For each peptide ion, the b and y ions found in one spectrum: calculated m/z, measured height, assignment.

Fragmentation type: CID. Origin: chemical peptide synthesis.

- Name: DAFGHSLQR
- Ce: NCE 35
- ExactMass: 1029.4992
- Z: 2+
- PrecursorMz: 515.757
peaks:
175.119(60) "y1"
187.071(40) "b2"
303.178(70) "y2"
320.680(340) "y5²⁺"
334.140(50) "b3"
349.191(270) "y6²⁺"
391.161(70) "b4"
416.262(150) "y3"
422.725(1000) "y7²⁺"
458.243(680) "y8²⁺"
503.294(640) "y4"
528.220(150) "b5"
615.252(70) "b6"
640.353(380) "y5"
697.374(710) "y6"
728.336(40) "b7"
844.442(140) "y7"
856.395(100) "b8"

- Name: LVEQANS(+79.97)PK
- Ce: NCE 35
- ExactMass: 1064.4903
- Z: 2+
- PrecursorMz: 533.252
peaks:
213.160(520) "b2"
244.166(70) "y2"
342.202(160) "b3"
362.655(10) "y6²⁺"
411.164(210) "y3"
427.176(390) "y7²⁺"
470.261(140) "b4"
476.710(130) "y8²⁺"
525.207(660) "y4"
541.298(30) "b5"
596.244(390) "y5"
655.341(60) "b6"
724.303(220) "y6"
822.339(20) "b7"
853.345(1000) "y7"
952.414(70) "y8"

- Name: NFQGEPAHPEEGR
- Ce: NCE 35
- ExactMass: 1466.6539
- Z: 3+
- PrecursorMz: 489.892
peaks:
175.119(20) "y1"
232.140(20) "y2"
245.616(30) "y4²⁺"
262.119(250) "b2"
294.143(20) "y5²⁺"
361.183(10) "y3"
390.177(200) "b3"
398.191(10) "y7²⁺"
441.199(30) "b8²⁺"
446.717(300) "y8²⁺"
447.199(120) "b4"
511.239(60) "y9²⁺"
539.749(960) "y10²⁺"
576.241(40) "b5"
587.278(60) "y5"
603.779(1000) "y11²⁺"
618.768(20) "b11²⁺"
677.313(20) "y12²⁺"
892.427(10) "y8"

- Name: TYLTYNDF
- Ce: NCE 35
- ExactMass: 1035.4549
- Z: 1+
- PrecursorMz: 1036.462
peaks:
378.202(100) "b3"
395.156(110) "y3"
479.250(160) "b4"
558.219(380) "y4"
642.313(490) "b5"
659.267(580) "y5"
756.356(270) "b6"
772.351(630) "y6"
871.383(1000) "b7"

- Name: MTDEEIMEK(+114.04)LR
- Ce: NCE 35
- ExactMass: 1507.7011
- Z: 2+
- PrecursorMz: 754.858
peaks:
233.095(20) "b2"
288.203(110) "y2"
348.122(50) "b3"
395.716(20) "y5²⁺"
452.258(10) "y6²⁺"
477.165(80) "b4"
516.779(80) "y7²⁺"
530.341(400) "y3"
581.300(40) "y8²⁺"
606.208(170) "b5"
611.260(20) "b9²⁺"
638.814(150) "y9²⁺"
659.383(530) "y4"
667.802(40) "b10²⁺"
689.338(160) "y10²⁺"
719.292(350) "b6"
790.424(1000) "y5"
850.332(110) "b7"
903.508(520) "y6"
979.375(110) "b8"
1032.551(230) "y7"
1161.593(80) "y8"
1221.513(100) "b9"
1276.620(100) "y9"
1334.597(130) "b10"
1377.668(20) "y10"

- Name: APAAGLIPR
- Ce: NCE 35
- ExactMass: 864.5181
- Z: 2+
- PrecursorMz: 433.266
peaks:
169.097(190) "b2"
175.119(50) "y1"
240.134(250) "b3"
249.674(10) "y4²⁺"
272.172(280) "y2"
311.171(440) "b4"
349.221(50) "y7²⁺"
368.193(120) "b5"
385.256(310) "y3"
397.748(1000) "y8²⁺"
481.277(200) "b6"
498.340(180) "y4"
555.361(870) "y5"
594.361(150) "b7"
626.398(340) "y6"
697.436(450) "y7"
794.488(10) "y8"

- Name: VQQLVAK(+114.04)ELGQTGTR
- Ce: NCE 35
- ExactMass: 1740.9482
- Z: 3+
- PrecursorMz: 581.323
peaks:
175.119(20) "y1"
228.134(200) "b2"
276.167(20) "y2"
281.651(10) "y5²⁺"
310.162(10) "y6²⁺"
333.188(80) "y3"
356.193(110) "b3"
366.704(30) "y7²⁺"
431.225(30) "y8²⁺"
434.236(140) "y4"
441.264(60) "b7²⁺"
469.277(130) "b4"
505.785(180) "b8²⁺"
552.294(390) "y9²⁺"
562.294(380) "y5"
568.345(210) "b5"
587.812(90) "y10²⁺"
590.838(10) "b10²⁺"
619.316(470) "y6"
637.347(400) "y11²⁺"
639.382(530) "b6"
654.867(70) "b11²⁺"
693.889(420) "y12²⁺"
705.391(40) "b12²⁺"
732.400(160) "y7"
733.902(20) "b13²⁺"
757.918(1000) "y13²⁺"
784.426(40) "b14²⁺"
821.947(30) "y14²⁺"
861.442(100) "y8"
881.520(40) "b7"
1010.563(20) "b8"
1103.580(20) "y9"

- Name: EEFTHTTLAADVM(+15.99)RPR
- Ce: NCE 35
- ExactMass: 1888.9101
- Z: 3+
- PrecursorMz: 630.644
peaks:
259.092(56) "b2"
337.692(500) "y5²⁺"
466.243(111) "y8²⁺"
522.785(167) "y9²⁺"
573.308(444) "y10²⁺"
623.832(444) "y11²⁺"
674.377(111) "y5"
692.362(1000) "y12²⁺"
742.886(667) "y13²⁺"
809.880(56) "b14²⁺"
816.420(944) "y14²⁺"